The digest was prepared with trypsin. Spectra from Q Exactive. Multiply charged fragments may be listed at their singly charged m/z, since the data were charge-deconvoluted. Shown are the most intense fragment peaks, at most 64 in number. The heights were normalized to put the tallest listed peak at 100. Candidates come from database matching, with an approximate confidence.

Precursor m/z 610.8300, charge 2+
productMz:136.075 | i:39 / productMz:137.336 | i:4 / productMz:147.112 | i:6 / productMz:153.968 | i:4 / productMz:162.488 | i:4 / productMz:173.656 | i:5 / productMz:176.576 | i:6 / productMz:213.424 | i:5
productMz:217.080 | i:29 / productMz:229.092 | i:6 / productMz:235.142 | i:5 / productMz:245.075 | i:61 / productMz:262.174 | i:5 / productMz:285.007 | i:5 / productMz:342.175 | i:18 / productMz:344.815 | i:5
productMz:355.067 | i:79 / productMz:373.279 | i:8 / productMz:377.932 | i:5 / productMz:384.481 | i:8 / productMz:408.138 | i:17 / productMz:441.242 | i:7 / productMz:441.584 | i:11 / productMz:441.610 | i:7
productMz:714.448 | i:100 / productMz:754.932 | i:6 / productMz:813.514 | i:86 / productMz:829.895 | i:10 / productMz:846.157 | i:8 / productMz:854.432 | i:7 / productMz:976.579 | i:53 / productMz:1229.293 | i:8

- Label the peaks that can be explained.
  714.448 -> y6, 813.514 -> y7, 245.075 -> b2, 976.579 -> y8, 136.075 -> immonium Y, 217.080 -> a2, 342.175 -> int(NNL), 408.138 -> b3, 373.279 -> y3, 441.242 -> int(VNNL), 229.092 -> int(NN), 147.112 -> y1

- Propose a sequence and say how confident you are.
  DEYVNNLLLK
Estimated confidence: 99%

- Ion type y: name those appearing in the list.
  y1, y3, y6, y7 and y8.

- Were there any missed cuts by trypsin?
  The peptide contains none.

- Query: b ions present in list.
  b2 and b3.

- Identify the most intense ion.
  The ion observed at m/z 714.448 is y6. It represents the last 6 residues (NNLLLK), charge 1+.